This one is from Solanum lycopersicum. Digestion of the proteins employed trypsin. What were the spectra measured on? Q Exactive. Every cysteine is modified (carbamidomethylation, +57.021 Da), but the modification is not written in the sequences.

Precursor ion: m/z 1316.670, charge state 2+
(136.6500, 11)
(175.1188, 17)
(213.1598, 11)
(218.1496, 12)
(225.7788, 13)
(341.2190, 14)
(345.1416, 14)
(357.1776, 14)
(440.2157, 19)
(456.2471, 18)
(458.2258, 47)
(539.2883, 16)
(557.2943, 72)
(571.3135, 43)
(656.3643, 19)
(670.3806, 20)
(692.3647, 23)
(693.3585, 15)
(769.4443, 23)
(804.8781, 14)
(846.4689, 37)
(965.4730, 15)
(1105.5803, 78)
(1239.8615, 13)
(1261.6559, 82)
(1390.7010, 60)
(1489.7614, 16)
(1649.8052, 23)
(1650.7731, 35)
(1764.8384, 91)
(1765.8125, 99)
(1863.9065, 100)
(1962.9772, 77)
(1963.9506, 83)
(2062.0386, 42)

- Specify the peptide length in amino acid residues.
  It contains 24 residues.

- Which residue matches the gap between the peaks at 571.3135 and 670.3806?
  The gap amounts to 99.0671; the matching residue is valine (V) at residue mass 99.0684.

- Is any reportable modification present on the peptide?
  Negative.

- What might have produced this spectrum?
  ITDGALVVVDCVEGVCVQTETVLR
Match probability: 99%

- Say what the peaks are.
    175.1188 y1
  213.1598 internal LV
  341.2190 internal GALV
  345.1416 internal TDGA
  357.1776 internal DGAL
  440.2157 b5-H2O
  458.2258 b5
  571.3135 b6
  670.3806 b7
  769.4443 b8
  846.4689 y7
  1105.5803 y9
  1261.6559 y11
  1390.7010 y12
  1489.7614 y13
  1649.8052 y14
  1764.8384 y15
  1863.9065 y16
  1962.9772 y17
  2062.0386 y18

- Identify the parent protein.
  Elongation factor 2 (LOC101254320, A0A3Q7HMR2), residues 121 to 144.

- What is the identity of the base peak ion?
  The ion y16 gives the peak at m/z 1863.9065; it corresponds to the last 16 residues (VDCVEGVCVQTETVLR), charge 1+.